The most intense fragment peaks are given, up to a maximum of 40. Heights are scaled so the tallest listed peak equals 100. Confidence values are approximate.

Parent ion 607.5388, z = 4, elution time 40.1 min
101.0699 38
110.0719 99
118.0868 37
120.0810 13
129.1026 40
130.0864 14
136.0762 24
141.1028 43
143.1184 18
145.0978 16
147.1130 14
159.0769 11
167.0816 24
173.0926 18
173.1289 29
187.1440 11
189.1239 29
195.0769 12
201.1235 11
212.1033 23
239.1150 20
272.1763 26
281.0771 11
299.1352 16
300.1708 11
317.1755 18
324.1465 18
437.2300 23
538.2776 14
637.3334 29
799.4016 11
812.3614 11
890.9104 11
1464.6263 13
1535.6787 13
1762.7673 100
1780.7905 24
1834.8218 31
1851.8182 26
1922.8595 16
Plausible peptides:
* IWHTLKDDEMEHSGTAASQTAV, probability 90%
Formula: C103H159N29O37S; Precursor error: +3.6 ppm; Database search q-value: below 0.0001
Annotation: 1762.7673 -> b15-H2O, 110.0719 -> immonium H, 101.0699 -> immonium Q, 118.0868 -> y1, 1834.8218 -> b16-NH3, 189.1239 -> y2, 1851.8182 -> b16, 272.1763 -> a2, 1780.7905 -> b15, 437.2300 -> b3, 239.1150 -> int(HT), 324.1465 -> int(WH), 317.1755 -> b5-H2O²⁺, 173.0926 -> int(TA), 145.0978 -> int(TA-CO), 1922.8595 -> b17, 538.2776 -> b4, 1535.6787 -> b12, 300.1708 -> b2, 890.9104 -> b15²⁺, 159.0769 -> int(GT)

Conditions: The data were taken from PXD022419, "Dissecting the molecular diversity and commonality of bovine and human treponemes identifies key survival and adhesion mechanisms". Experimental condition: material: cell pellet. The proteins underwent trypsin digestion. Measured on Q Exactive.